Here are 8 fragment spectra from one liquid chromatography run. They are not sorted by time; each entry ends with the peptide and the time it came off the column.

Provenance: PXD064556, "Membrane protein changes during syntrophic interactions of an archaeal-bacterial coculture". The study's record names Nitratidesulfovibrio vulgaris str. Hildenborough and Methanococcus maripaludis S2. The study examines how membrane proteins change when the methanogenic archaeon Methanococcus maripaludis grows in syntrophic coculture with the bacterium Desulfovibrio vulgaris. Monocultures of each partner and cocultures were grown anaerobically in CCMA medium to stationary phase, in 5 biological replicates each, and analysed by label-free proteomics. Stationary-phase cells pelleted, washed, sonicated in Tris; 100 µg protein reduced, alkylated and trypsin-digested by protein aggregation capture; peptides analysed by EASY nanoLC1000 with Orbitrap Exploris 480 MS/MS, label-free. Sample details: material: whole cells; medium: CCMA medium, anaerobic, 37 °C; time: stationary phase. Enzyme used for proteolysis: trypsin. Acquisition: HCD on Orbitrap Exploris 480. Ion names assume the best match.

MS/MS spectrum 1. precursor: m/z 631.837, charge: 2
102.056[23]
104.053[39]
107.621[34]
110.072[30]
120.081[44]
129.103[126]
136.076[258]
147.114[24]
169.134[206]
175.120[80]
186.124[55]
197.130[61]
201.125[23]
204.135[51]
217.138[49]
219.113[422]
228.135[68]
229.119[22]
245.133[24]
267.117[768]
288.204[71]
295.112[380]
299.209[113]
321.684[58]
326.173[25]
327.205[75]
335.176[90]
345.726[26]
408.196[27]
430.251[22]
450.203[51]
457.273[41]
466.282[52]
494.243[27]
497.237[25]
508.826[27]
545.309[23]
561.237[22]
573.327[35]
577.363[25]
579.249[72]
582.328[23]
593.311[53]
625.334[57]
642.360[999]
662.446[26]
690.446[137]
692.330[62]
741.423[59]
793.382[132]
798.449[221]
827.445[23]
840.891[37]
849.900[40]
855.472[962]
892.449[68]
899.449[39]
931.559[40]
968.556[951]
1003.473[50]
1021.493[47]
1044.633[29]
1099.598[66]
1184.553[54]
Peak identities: 175.120: y1+ +R; 288.204: y2+ +L; 545.309: y4+ +QE; 642.360: y5+ +P; 321.684: y5++; 741.423: y6+ +V; 798.449: y7+ +G; 855.472: y8+ +G; 968.556: y9+ +L; 1099.598: y10+ +M; 295.112: b2+ +YM; 408.196: b3+ +L; 625.334: y5-NH3+; 267.117: a2+; 169.134: int VP-CO; 197.130: int VP; 217.138: int ML-CO; 228.135: int LGG; 245.133: int ML; 327.205: int LGGV; 102.056: E immonium; 104.053: M immonium; 136.076: Y immonium
Suggested sequence: YMLGGVPQELR 99%
Elution time: 28.8 minutes

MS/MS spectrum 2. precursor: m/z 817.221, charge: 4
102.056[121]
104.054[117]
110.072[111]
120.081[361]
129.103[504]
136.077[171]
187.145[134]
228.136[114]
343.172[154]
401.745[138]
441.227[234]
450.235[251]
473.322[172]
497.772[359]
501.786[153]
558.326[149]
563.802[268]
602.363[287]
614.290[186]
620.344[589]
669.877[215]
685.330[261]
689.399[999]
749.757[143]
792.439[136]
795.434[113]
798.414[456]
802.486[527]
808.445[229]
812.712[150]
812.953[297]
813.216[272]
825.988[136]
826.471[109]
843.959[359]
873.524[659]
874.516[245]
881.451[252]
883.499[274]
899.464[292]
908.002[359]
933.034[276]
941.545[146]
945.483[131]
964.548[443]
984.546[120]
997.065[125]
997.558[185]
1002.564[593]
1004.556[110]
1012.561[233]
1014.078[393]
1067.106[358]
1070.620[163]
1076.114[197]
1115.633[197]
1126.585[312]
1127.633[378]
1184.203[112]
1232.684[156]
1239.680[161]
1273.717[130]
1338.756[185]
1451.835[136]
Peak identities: 473.322: y4+; 602.363: y5+ +E; 689.399: y6+ +S; 802.486: y7+ +I; 401.745: y7++; 873.524: y8+ +A; 1002.564: y9+ +E; 501.786: y9++; 1115.633: y10+ +L; 558.326: y10++; 1273.717: y12+ +GT; 808.445: y15++ +DVQ; 843.959: y16++ +A; 908.002: y17++ +K; 964.548: y18++ +L; 1014.078: y19++ +V; 1070.620: y20++ +L; 1127.633: y21++ +N; 1184.203: y22++ +L; 343.172: b3+ +RAD; 614.290: b6+ +AAE; 685.330: b7+ +A; 798.414: b8+ +L; 899.464: b9+ +T; 450.235: b9++; 1012.561: b10+ +L; 1126.585: b11+ +N; 563.802: b11++; 1239.680: b12+ +L; 620.344: b12++; 1338.756: b13+ +V; 669.877: b13++; 1451.835: b14+ +L; 825.988: b16++ +KA; 883.499: b17++ +D; 933.034: b18++ +V; 997.065: b19++ +Q; 1076.114: b21++ +GT; 1232.684: b24++ +LEA; 129.103: y1-H2O+; 984.546: y9-H2O+; 881.451: b9-H2O+; 441.227: b9-H2O++; 497.772: b10-H2O++; 1067.106: b21-H2O++; 812.712: prec-H2O++++; 812.953: prec-NH3++++; 228.136: int LN; 102.056: E immonium; 997.558: b19++ isotope
Suggested sequence: RADAAEALTLNLVLKADVQGTLEAISEAVRK 90%
Elution time: 54.5 minutes

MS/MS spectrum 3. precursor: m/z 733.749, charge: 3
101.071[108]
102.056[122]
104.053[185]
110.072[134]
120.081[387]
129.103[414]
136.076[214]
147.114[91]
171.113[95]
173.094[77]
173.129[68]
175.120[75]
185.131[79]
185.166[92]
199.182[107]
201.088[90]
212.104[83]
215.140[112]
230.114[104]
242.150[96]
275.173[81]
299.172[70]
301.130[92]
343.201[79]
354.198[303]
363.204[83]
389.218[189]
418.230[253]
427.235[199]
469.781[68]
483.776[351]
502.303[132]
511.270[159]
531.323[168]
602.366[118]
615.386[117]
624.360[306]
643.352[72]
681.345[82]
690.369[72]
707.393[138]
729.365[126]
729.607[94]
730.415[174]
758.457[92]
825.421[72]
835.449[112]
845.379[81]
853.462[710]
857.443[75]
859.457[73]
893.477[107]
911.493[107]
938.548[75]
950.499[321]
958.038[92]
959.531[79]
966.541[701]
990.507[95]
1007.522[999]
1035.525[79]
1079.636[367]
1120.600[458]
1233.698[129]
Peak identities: 147.114: y1+ +K; 275.173: y3+ +GA; 389.218: y4+ +N; 502.303: y5+ +I; 615.386: y6+ +L; 730.415: y7+ +D; 893.477: y8+ +Y; 950.499: y9+ +G; 1007.522: y10+ +G; 1120.600: y11+ +L; 1233.698: y12+ +I; 301.130: b2+ +HY; 511.270: b4+ +PL; 624.360: b5+ +L; 363.204: b6++ +T; 853.462: b7+ +Q; 427.235: b7++; 966.541: b8+ +L; 483.776: b8++; 1079.636: b9+ +I; 129.103: y1-H2O+; 990.507: y10-NH3+; 707.393: b6-H2O+; 354.198: b6-H2O++; 835.449: b7-H2O+; 418.230: b7-H2O++; 938.548: a8+; 171.113: int LG; 212.104: int TQ-H2O; 215.140: int LT; 230.114: int TQ; 242.150: int QL; 343.201: int LTQ; 101.071: Q immonium; 110.072: H immonium; 136.076: Y immonium
Suggested sequence: HYPLLTQLILGGYDLINGAK 99%
Elution time: 55.3 minutes

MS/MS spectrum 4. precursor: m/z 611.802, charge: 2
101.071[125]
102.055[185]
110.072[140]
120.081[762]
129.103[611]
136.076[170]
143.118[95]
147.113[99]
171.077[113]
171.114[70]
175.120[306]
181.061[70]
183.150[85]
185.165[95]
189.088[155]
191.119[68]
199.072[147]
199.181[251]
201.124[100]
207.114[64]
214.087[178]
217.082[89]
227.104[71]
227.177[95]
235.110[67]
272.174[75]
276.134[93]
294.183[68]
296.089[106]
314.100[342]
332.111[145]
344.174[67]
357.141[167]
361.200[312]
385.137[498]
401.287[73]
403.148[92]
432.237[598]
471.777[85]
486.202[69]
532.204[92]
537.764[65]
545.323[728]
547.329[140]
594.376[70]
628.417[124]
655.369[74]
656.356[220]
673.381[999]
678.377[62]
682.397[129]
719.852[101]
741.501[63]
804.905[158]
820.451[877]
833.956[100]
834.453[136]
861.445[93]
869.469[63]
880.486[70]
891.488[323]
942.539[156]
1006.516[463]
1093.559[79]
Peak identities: 175.120: y1+ +R; 361.200: y2+ +W; 432.237: y3+ +A; 545.323: y4+ +L; 673.381: y5+ +Q; 820.451: y6+ +F; 891.488: y7+ +A; 1006.516: y8+ +D; 217.082: b2+ +ES; 332.111: b3+ +D; 403.148: b4+ +A; 344.174: y2-NH3+; 656.356: y5-NH3+; 199.072: b2-H2O+; 314.100: b3-H2O+; 385.137: b4-H2O+; 532.204: b5-H2O+; 102.055: a1+; 189.088: a2+; 276.134: int FQ; 101.071: Q immonium; 120.081: F immonium
Suggested sequence: ESDAFQLAWR 99%
Elution time: 32.8 minutes

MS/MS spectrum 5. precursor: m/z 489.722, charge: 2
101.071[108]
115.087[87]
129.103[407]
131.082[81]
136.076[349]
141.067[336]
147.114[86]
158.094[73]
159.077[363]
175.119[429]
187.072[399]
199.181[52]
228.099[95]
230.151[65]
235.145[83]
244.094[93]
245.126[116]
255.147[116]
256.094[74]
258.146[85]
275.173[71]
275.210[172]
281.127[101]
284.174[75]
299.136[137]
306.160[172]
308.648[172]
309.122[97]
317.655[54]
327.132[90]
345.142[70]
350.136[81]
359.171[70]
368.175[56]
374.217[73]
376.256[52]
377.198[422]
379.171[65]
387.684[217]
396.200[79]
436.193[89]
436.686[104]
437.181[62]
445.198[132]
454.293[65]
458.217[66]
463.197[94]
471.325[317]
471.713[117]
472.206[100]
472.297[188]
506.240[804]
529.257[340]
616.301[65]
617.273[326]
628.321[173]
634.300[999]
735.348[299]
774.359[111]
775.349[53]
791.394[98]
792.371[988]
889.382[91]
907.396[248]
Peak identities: 175.119: y1+ +R; 306.160: y2+ +M; 377.198: y3+ +A; 506.240: y4+ +E; 634.300: y5+ +Q; 317.655: y5++; 735.348: y6+ +T; 368.175: y6++; 792.371: y7+ +G; 907.396: y8+ +D; 187.072: b2+ +AD; 244.094: b3+ +G; 345.142: b4+ +T; 158.094: y1-NH3+; 617.273: y5-NH3+; 308.648: y5-H2O++; 359.171: y6-H2O++; 774.359: y7-H2O+; 775.349: y7-NH3+; 387.684: y7-H2O++; 889.382: y8-H2O+; 445.198: y8-H2O++; 327.132: b4-H2O+; 159.077: a2+; 101.071: Q immonium
Suggested sequence: ADGTQEAMR 99%
Elution time: 7.9 minutes

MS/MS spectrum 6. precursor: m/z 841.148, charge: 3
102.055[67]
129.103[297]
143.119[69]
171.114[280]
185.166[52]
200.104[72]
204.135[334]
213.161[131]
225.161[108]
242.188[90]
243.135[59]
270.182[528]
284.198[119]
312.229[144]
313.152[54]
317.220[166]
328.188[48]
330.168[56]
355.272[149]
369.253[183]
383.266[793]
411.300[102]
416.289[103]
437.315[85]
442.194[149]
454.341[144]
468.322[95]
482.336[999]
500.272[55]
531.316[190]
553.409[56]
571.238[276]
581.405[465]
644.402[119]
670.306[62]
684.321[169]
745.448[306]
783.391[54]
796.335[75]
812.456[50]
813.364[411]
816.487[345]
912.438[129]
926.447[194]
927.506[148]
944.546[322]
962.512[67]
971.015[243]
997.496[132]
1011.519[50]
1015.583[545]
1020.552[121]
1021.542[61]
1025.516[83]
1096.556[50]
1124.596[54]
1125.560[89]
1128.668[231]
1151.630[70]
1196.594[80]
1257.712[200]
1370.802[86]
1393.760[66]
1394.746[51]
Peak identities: 204.135: y2+ +KG; 317.220: y3+ +L; 416.289: y4+ +V; 531.316: y5+ +D; 644.402: y6+ +L; 745.448: y7+ +T; 816.487: y8+ +A; 944.546: y9+ +Q; 1015.583: y10+ +A; 1128.668: y11+ +I; 1257.712: y12+ +E; 1370.802: y13+ +L; 971.015: y18++; 1020.552: y19++ +V; 171.114: b2+ +VA; 270.182: b3+ +V; 383.266: b4+ +L; 482.336: b5+ +V; 581.405: b6+ +V; 1151.630: b11+; 1393.760: b13+ +LE; 962.512: y18-NH3++; 143.119: a2+; 242.188: a3+; 355.272: a4+; 454.341: a5+; 553.409: a6+; 185.166: int VL-CO; 200.104: int AQ; 213.161: int VL; 243.135: int EL; 284.198: int AVL; 312.229: int VLV; 313.152: int PTN; 328.188: int LDV; 330.168: int TLD; 411.300: int VLVV; 442.194: int PTNE; 571.238: int PTNEE; 684.321: int PTNEEL; 102.055: E immonium
Suggested sequence: VAVLVVPTNEELEIAQATLDVLKG 99%
Elution time: 55.9 minutes

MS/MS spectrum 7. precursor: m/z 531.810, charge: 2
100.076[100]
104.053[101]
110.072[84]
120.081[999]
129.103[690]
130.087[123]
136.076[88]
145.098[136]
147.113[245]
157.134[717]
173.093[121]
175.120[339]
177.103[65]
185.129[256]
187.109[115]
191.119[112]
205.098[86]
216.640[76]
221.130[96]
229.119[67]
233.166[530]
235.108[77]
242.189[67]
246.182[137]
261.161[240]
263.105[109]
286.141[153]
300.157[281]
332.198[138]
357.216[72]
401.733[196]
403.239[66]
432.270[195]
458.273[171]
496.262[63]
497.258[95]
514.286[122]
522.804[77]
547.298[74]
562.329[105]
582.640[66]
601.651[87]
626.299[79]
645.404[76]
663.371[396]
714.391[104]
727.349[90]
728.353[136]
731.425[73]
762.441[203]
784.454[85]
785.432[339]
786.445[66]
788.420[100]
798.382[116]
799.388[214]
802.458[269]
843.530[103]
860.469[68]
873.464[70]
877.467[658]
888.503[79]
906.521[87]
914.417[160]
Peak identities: 175.120: y1+ +R; 432.270: y3+ +TR; 547.298: y4+ +D; 731.425: y6+ +AL; 802.458: y7+ +A; 401.733: y7++; 458.273: y8++ +I; 261.161: b2+ +FI; 332.198: b3+ +A; 403.239: b4+ +A; 888.503: b8+; 784.454: y7-H2O+; 785.432: y7-NH3+; 714.391: b7-H2O+; 233.166: a2+; 522.804: prec-H2O++; 300.157: int ALD; 120.081: F immonium
Suggested sequence: FIAALDTRR 98%
Elution time: 17.7 minutes

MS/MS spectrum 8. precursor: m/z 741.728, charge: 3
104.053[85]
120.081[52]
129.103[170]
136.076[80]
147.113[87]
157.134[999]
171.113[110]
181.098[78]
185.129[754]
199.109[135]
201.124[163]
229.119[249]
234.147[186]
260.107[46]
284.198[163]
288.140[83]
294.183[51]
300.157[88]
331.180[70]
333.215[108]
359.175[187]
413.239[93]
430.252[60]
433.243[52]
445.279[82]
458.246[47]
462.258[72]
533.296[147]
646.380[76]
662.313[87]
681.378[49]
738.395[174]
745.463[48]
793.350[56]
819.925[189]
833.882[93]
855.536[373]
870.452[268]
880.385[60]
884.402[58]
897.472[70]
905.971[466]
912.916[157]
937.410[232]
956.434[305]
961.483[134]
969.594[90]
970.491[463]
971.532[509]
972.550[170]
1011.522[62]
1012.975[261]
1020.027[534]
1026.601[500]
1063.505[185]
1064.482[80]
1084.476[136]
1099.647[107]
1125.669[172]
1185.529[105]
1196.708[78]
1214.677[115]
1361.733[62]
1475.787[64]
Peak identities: 147.113: y1+ +K; 234.147: y2+ +S; 333.215: y3+ +V; 462.258: y4+ +E; 533.296: y5+ +A; 646.380: y6+ +I; 1099.647: y10+; 1214.677: y11+ +D; 1361.733: y12+ +F; 681.378: y12++; 1475.787: y13+ +N; 738.395: y13++; 819.925: y14++ +Y; 870.452: y15++ +T; 905.971: y16++ +A; 970.491: y17++ +E; 1020.027: y18++ +V; 185.129: b2+ +AI; 284.198: b3+ +V; 413.239: b4+ +E; 129.103: y1-H2O+; 961.483: y17-H2O++; 157.134: a2+; 201.124: int VE-CO; 229.119: int VE; 300.157: int VEA; 120.081: F immonium; 136.076: Y immonium
Suggested sequence: AIVEATYNFDKPEVIAEVSK 99%
Likely interfering peptide: VGMAVGNPTLVAGLGK (2+, m/z 742.42): 288.140: b3+; 359.175: b4+; 445.279: y5+; 458.246: b5+; 855.536: y9+; 1026.601: y11+; 1125.669: y12+; 1196.708: y13+
Elution time: 29.9 minutes